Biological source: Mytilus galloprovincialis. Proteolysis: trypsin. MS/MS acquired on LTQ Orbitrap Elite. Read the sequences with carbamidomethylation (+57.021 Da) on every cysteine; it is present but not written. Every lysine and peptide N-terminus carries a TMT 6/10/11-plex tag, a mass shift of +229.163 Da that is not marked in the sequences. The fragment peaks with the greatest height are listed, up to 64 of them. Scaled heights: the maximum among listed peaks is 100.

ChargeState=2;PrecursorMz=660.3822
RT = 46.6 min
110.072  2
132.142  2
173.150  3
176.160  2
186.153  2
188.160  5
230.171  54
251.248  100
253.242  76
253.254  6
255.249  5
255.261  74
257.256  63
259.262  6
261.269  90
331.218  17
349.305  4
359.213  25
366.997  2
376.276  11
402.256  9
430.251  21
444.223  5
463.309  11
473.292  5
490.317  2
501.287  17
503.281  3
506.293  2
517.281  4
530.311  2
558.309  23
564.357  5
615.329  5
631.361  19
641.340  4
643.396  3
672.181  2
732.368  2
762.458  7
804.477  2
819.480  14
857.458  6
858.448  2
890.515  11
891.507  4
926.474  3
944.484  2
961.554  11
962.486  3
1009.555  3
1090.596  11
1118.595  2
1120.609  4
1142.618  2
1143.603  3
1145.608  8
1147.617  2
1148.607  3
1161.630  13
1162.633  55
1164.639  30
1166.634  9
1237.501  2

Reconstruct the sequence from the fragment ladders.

A precursor at m/z 660.3822 with charge 2+ means a neutral mass of 1318.750 Da.

y series from the C-terminal end, starting value H2O + H+ (19.018):
y1 376.276: +357.258 = K(+229.16)
y2 463.309: +87.033 = S
y3 564.357: +101.048 = T
y5 762.458: +198.101 = tentatively P + T, order unknown
y6 819.480: +57.022 = G
y7 890.515: +71.035 = A
y8 961.554: +71.039 = A
From: last y ion; to: whole peptide (MH+); difference: 358.20 = E with the terminal +229.16

From a start of one proton (1.007), the b ions read from the N-terminal end:
b1 359.213: +358.206 = E with the terminal +229.16
b2 430.251: +71.038 = A
b3 501.287: +71.036 = A
b4 558.309: +57.022 = G
b? 857.458: +299.149 = tentatively L/I + W, order unknown
b? 944.484: +87.026 = S
Spacing between the final b ion and MH+ minus water: 357.26 = K(+229.16)

The steps fix EAAG{198.101}TSK, where a mass stands for residues that they leave open.

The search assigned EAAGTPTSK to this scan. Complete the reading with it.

198.101: TP, 198.100 by calculation
Total: 1318.750 Da calculated, 1318.750 Da from the precursor.

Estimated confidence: firm, 99%
Annotation: 230.171 = whole tag, 331.218 = a1+, 359.213 = b1+, 376.276 = y1+, 402.256 = a2+, 430.251 = b2+, 463.309 = y2+, 473.292 = a3+, 501.287 = b3+, 530.311 = a4+, 558.309 = b4+, 564.357 = y3+, 641.340 = b5-H2O+, 643.396 = y4-H2O+, 762.458 = y5+, 819.480 = y6+, 857.458 = b7+, 890.515 = y7+, 926.474 = b8-H2O+, 944.484 = b8+, 961.554 = y8+